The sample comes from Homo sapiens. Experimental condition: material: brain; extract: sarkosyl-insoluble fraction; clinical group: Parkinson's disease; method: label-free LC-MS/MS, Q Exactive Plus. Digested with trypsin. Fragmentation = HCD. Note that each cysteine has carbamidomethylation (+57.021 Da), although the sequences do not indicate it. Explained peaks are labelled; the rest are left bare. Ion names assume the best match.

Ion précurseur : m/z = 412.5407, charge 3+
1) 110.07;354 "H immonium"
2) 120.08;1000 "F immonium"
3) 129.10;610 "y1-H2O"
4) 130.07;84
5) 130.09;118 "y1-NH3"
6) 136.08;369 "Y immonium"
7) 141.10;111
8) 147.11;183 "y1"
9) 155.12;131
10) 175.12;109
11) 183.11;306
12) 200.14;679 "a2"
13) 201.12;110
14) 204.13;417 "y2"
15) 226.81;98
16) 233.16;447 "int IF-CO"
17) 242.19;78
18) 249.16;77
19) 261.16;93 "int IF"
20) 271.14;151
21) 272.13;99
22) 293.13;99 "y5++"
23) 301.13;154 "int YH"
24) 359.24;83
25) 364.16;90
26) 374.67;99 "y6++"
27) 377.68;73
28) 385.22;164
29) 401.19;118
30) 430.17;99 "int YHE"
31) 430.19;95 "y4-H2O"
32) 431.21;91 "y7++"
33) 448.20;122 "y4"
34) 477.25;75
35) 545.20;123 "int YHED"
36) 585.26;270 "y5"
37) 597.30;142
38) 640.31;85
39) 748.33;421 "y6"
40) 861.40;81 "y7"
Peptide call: NIFIYHEDGK (confidence 99%)
Modified residues: none
Theoretical neutral mass: 1234.5982 Da
Error: +1.6 ppm
Explained intensity: 73%
Cleavages seen: 6 of 9
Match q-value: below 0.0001